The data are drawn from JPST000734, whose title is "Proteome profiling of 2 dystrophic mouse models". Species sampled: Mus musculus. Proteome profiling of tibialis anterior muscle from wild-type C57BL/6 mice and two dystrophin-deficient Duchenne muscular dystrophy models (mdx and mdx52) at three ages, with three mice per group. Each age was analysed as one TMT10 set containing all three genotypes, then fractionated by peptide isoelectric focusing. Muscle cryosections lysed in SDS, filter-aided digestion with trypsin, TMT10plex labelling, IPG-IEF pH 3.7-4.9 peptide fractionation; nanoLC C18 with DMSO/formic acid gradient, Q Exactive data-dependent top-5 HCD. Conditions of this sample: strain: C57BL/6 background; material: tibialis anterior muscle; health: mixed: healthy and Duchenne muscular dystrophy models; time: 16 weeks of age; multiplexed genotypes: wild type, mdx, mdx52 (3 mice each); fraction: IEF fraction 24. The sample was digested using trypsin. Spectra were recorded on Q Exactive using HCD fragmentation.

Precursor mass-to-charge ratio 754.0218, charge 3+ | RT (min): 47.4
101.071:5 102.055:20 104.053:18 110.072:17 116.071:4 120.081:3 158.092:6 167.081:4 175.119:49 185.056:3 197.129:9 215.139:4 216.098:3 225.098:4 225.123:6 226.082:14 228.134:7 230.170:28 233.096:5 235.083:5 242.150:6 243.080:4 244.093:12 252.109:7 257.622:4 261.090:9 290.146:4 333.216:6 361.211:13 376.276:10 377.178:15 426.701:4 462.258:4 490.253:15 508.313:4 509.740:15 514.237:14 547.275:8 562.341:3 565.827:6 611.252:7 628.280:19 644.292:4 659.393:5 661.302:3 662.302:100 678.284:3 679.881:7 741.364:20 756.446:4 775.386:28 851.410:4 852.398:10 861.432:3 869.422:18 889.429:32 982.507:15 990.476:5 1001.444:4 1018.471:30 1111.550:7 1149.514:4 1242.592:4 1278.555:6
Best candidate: [+229.1629]-MEGDLNEMEIQLNHSN[+0.9840]R
Match confidence: very high, 99%
Modifications: a TMT 6/10/11-plex tag on the N-terminus and deamidation on N16 | Monoisotopic mass: 2259.0463 Da | Share of listed intensity explained: 86% | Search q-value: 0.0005 | Precursor neutral mass: 2259.044 Da | Residues whose order the peaks leave open: none
Peak assignments:
101.071 5 imm. Q
102.055 20 imm. E
104.053 18 imm. M
110.072 17 imm. H
116.071 4 unassigned
120.081 3 unassigned
158.092 6 y1-17
167.081 4 unassigned
175.119 49 y1
185.056 3 unassigned
197.129 9 unassigned
215.139 4 unassigned
216.098 3 NE-28 internal
225.098 4 HS internal
225.123 6 unassigned
226.082 14 NE-18 internal
228.134 7 LN internal
230.170 28 intact tag
233.096 5 EM-28 internal
235.083 5 unassigned
242.150 6 IQ internal
243.080 4 EM-18 internal
244.093 12 NE internal
252.109 7 NH internal
257.622 4 y4^2
261.090 9 EM internal
290.146 4 y2
333.216 6 a1
361.211 13 b1
376.276 10 unassigned
377.178 15 y3
426.701 4 y7-17^2
462.258 4 a2
490.253 15 b2
508.313 4 unassigned
509.740 15 unassigned
514.237 14 y4
547.275 8 b3
562.341 3 unassigned
565.827 6 unassigned
611.252 7 y5-17
628.280 19 y5
644.292 4 b4-18
659.393 5 unassigned
661.302 3 unassigned
662.302 100 b4
678.284 3 unassigned
679.881 7 unassigned
741.364 20 y6
756.446 4 unassigned
775.386 28 b5
851.410 4 y7-18
852.398 10 y7-17
861.432 3 a6
869.422 18 y7
889.429 32 b6
982.507 15 y8
990.476 5 a7
1001.444 4 b7-17
1018.471 30 b7
1111.550 7 y9
1149.514 4 b8
1242.592 4 y10
1278.555 6 b9